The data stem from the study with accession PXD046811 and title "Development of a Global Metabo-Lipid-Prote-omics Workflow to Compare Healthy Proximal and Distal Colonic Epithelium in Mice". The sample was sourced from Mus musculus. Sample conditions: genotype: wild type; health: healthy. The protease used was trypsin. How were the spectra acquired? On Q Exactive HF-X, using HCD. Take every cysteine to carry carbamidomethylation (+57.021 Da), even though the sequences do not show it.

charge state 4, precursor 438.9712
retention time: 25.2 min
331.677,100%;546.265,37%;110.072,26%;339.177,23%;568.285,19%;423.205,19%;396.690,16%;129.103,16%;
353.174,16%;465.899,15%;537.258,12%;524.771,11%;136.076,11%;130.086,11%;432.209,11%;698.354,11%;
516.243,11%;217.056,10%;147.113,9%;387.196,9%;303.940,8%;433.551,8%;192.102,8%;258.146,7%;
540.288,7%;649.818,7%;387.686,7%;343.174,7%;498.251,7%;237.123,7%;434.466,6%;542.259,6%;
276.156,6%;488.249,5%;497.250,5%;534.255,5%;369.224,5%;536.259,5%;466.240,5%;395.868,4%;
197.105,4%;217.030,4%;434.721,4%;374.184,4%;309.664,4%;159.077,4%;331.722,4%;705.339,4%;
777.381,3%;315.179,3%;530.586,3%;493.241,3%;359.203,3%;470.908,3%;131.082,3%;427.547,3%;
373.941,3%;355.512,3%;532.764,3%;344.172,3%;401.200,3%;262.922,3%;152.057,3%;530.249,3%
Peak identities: y1+ +K 147.11; y2+ +E 276.16; y5++ +TRE 331.68; y6+ +D 777.38; y9++ +SAL 524.77; y10+++ +H 395.87; y13+++ +PGA 470.91; b3+ +GRE 343.17; b5+ +PG 497.25; b6+ +A 568.29; b7+ +H 705.34; b7++ 353.17; b8++ +S 396.69; b9++ +A 432.21; b11++ +LD 546.27; b14+++ +TRE 493.24; b15+++ +E 536.26; y1-H2O+ 129.10; y1-NH3+ 130.09; y2-H2O+ 258.15; b2-NH3+ 197.11; b4-NH3+ 423.21; b7-H2O++ 344.17; b8-H2O++ 387.69; b11-H2O++ 537.26; a3+ 315.18; a6+ 540.29; precursor-H2O++++ 434.47; precursor-NH3++++ 434.72; internal-SA-CO 131.08; internal-SA 159.08; internal-TREE 516.24; imm H 110.07
Possible peptides:
* GREPGAHSALDTREEK - confident
Mods: none
Chemical formula: C71H117N25O27
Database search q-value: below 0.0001
Protein's organism: Mus musculus
Precursor neutral mass: 1751.856 Da